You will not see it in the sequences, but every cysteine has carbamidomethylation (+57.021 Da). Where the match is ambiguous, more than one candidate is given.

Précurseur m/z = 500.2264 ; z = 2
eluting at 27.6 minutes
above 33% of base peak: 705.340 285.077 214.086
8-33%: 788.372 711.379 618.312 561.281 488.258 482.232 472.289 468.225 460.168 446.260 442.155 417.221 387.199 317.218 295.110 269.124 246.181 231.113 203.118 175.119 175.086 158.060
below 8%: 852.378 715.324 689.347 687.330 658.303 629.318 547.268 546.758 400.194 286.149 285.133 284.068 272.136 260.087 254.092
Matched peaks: {"246.181": "y2", "317.218": "y3", "446.260": "y4", "561.281": "y5", "618.312": "y6", "705.340": "y7", "852.378": "y8", "295.110": "b2", "687.330": "y7-18", "788.372": "y8-64", "231.113": "b2-64", "468.225": "precursor-64(2+)", "260.087": "int(SGD)"}
Suggested sequence: FM[Oxidation]SGDEAVK
Probability: 99%
Modified residues: oxidation on M2
Formula: C42H66N10O16S
Monoisotopic mass: 998.4379 Da
Precursor error: +0.3 ppm
Share of listed intensity explained: 32%
Precursor neutral mass: 998.438 Da
Stretches of unproven order: V8-K9

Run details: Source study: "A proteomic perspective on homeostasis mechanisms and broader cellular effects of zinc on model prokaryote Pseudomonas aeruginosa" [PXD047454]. Sample: Pseudomonas aeruginosa PAO1. Cell pellets lysed in HEPES/SDS, benzonase, DTT/iodoacetamide, magnetic bead (SP3-like) clean-up, trypsin digestion; C18 nanoLC 240-min gradient on Q Exactive, DDA top10 and DIA 24 m/z windows. Recorded for this sample: material: cells; medium: M9 minimal medium; time: 16 h (mid-log phase). The sample was digested using trypsin. Which instrument? Q Exactive.